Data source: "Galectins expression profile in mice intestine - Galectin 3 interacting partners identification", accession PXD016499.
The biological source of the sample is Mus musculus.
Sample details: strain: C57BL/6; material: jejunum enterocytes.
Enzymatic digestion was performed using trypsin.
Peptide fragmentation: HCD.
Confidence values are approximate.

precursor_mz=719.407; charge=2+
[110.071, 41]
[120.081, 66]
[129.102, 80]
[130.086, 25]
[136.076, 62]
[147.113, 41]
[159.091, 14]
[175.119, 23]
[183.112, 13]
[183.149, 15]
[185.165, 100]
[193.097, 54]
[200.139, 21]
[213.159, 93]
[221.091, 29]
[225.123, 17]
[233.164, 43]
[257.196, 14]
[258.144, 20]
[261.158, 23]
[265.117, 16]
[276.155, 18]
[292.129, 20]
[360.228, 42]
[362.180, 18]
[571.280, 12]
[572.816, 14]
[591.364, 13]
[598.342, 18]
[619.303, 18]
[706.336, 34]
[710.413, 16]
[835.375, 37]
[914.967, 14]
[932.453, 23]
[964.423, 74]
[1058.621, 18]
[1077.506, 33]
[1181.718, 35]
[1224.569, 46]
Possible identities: none found